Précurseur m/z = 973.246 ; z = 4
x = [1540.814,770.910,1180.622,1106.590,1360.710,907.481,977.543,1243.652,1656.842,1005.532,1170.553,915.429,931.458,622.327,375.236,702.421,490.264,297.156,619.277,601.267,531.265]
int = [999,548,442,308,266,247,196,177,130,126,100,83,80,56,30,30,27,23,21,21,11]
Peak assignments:
375.236: y(3) +LSR
490.264: y(4) +D
702.421: y(6) +LV
977.543: y(8) +FQ
1106.590: y(9) +E
1243.652: y(10) +H
622.327: y(10)++
1540.814: y(13) +PSL
770.910: y(13)++
1005.532: y(17)++
1360.710: y(24)++
907.481: y(24)+++
619.277: b(6)
915.429: b(9) +PAQ
1170.553: b(12) +PGT
601.267: b(6)-H2O
297.156: int PAQ
Interpretation: GVN(+0.98)VTM(+15.99)PAQPGTPPLSSTQLQIDPSLHEFQLVDLSR (prob. 0.80)
Measured neutral mass: 3888.955 Da

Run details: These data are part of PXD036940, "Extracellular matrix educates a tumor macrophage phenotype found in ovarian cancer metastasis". Biological source: Homo sapiens. Experimental condition: clinical group: ovarian cancer metastasis; extract: ECM enrichment, urea solubilization, trypsin digest. The peptides come from proteins digested with trypsin. The spectra were recorded on Q Exactive.